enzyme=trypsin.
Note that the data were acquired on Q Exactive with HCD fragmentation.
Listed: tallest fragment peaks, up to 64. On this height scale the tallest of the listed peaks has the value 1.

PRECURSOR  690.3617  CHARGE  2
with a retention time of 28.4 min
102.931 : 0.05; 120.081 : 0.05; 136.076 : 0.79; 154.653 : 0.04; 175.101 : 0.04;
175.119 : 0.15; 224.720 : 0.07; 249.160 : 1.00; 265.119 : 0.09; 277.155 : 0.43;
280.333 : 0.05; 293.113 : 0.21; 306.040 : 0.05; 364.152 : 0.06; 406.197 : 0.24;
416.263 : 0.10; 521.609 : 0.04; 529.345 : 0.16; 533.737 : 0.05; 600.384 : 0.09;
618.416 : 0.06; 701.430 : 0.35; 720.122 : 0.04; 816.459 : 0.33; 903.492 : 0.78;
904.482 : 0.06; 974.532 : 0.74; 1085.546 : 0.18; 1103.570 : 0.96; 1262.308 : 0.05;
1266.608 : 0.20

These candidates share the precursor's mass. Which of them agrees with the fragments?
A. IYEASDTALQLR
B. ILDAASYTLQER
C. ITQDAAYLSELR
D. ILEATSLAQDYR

A, IYEASDTALQLR.

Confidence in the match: 99%
Assigned peaks: 136.076: immonium Y, 175.119: y(1), 249.160: a(2), 265.119: int YE-CO, 277.155: b(2), 293.113: int YE, 364.152: int YEA, 406.197: b(3), 416.263: y(3), 529.345: y(4), 600.384: y(5), 701.430: y(6), 816.459: y(7), 903.492: y(8), 974.532: y(9), 1103.570: y(10)